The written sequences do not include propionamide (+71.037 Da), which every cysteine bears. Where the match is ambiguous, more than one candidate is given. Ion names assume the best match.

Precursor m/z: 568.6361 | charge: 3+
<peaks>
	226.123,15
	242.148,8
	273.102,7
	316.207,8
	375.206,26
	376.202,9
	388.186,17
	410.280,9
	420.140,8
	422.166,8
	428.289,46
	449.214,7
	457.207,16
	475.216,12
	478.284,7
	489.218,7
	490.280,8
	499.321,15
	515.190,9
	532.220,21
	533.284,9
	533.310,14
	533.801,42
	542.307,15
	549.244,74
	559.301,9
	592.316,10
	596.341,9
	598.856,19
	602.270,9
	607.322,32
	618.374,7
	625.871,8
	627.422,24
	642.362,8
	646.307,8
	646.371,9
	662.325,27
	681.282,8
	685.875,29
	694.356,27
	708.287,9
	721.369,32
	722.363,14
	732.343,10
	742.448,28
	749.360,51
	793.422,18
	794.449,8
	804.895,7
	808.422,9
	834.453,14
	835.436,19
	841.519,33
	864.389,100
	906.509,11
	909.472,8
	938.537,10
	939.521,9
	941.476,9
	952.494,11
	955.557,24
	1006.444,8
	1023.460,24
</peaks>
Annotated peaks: 410.28 is y4-H2O | 428.29 is y4 | 457.21 is QNVD internal | 478.28 is y9++ | 499.32 is y5 | 533.31 is y10-H2O++ | 533.80 is y10-NH3++ | 598.86 is y11++ | 627.42 is y6 | 685.88 is y12++ | 742.45 is y7 | 841.52 is y8 | 938.54 is y9-NH3 | 955.56 is y9
Top hit: EGFCLQNVDKAPLAK
Confidence: very high, 99%
Formula: C75H122N20O23S; Calculated monoisotopic mass: 1702.8712 Da; Explained intensity: 28%; Residues the ladder does not order: E1-F3, L5-Q6, P12-K15

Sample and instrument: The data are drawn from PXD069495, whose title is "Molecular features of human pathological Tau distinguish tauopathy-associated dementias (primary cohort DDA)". Sampled organism(s): Homo sapiens. Conditions of this sample: material: cerebral cortex; clinical group: Alzheimer disease; extract: sarkosyl-insoluble fraction. Cleaved with trypsin. For these measurements the instrument was timsTOF Pro.